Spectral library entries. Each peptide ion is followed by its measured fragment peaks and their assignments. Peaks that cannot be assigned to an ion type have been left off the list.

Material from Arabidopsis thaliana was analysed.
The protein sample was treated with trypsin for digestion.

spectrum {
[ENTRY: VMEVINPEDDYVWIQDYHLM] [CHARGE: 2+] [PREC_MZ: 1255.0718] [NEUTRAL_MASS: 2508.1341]
201.122 5 "EV-CO internal"
203.120 11 "a2"
229.118 6 "EV internal"
231.114 15 "b2"
261.089 7 "ME internal"
327.201 4 "VIN internal"
360.157 50 "b3"
400.200 8 "y3"
431.228 9 "a4"
457.154 6 "PEDD internal"
459.225 29 "b4"
473.242 12 "MEVI internal"
563.264 6 "y4"
572.306 9 "b5"
669.330 4 "b6-NH3"
678.288 6 "y5"
686.355 7 "b6"
719.282 6 "PEDDYV internal"
788.333 6 "y6-H2O"
806.344 17 "y6"
912.403 4 "y14^2"
919.426 17 "y7"
1105.505 37 "y8"
1204.582 11 "y9"
1367.648 10 "y10"
1482.687 5 "y11"
1597.703 9 "y12"
1805.792 8 "y14-H2O"
1823.786 100 "y14"
1919.812 6 "y15-H2O"
1937.827 45 "y15"
}
Confidence: confident, 99%